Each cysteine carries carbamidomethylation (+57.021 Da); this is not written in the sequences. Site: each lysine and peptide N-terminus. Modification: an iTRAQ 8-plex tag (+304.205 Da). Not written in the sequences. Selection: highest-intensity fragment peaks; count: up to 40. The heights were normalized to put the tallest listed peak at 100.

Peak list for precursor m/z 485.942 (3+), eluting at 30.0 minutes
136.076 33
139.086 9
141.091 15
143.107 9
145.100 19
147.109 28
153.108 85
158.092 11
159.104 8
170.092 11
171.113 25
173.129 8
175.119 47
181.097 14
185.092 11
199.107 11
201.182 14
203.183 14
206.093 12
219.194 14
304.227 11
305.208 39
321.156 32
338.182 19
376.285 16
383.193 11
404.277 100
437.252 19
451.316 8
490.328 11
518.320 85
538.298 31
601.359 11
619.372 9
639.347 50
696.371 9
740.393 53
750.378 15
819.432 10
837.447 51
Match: VNTPTTTVYR
Confidence in the match: very strong
Backbone bonds with an ion: 9 of 9
Observed mass: 1454.804 Da
Order not fixed by the main ion series: none
Fragment ions:
136.076 33 immonium Y
139.086 9 ?
141.091 15 ?
143.107 9 ?
145.100 19 ?
147.109 28 ?
153.108 85 ?
158.092 11 y1-17
159.104 8 ?
170.092 11 ?
171.113 25 int. TP-28
173.129 8 ?
175.119 47 y1
181.097 14 int. TP-18
185.092 11 ?
199.107 11 int. TP
201.182 14 ?
203.183 14 ?
206.093 12 ?
219.194 14 ?
304.227 11 ?
305.208 39 ?
321.156 32 y2-17
338.182 19 y2
376.285 16 a1
383.193 11 ?
404.277 100 b1
437.252 19 y3
451.316 8 ?
490.328 11 a2
518.320 85 b2
538.298 31 y4
601.359 11 b3-18
619.372 9 b3
639.347 50 y5
696.371 9 ?
740.393 53 y6
750.378 15 ?
819.432 10 y7-18
837.447 51 y7

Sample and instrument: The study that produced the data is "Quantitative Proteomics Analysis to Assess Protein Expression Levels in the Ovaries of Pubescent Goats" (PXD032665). Biological source: Capra hircus. Recorded for this sample: strain: Anhui white goat; material: ovary; itraq mix: prepubertal and pubertal ovaries. Protease: trypsin. Data were collected on Q Exactive HF.